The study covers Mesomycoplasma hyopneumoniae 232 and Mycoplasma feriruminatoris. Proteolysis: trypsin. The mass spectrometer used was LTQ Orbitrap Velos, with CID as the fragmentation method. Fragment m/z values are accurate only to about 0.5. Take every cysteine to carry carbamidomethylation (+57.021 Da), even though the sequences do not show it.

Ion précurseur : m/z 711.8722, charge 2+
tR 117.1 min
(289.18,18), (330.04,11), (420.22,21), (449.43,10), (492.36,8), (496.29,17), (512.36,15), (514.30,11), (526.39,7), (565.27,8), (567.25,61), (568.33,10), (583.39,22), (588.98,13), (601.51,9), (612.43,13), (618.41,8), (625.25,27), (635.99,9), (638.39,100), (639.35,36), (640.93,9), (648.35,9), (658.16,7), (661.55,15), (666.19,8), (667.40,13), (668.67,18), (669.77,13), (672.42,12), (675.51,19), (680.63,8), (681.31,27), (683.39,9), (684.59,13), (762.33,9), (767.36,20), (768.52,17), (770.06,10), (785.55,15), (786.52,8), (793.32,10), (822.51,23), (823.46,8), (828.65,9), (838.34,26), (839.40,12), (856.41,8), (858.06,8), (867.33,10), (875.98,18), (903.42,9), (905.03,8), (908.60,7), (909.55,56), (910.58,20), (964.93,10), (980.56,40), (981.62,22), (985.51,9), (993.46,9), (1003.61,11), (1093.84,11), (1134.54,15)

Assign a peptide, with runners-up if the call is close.
SELLASIAAFMGGR
Match confidence: 0.99
Other contenders: -

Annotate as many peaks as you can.
638.39 y6, 567.25 y5, 909.55 y9, 980.56 y10, 639.35 y6 iso1, 822.51 y8, 981.62 y10 iso1, 583.39 b6-18, 420.22 y4, 910.58 y9 iso1, 289.18 y3, 496.29 b5-18, 785.55 b8, 1003.61 b10, 514.30 b5, 568.33 y5 iso1, 601.51 b6, 985.51 b10-18, 823.46 y8 iso1, 786.52 b8 iso1, 856.41 b9

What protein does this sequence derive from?
ATP-dependent zinc metalloprotease FtsH (ftsH, Q601M7, Mesomycoplasma hyopneumoniae), residues 537 to 550.

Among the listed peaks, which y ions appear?
y3, y4, y5, y6, y8, y9 and y10.

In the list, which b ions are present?
b5, b6, b8, b9 and b10.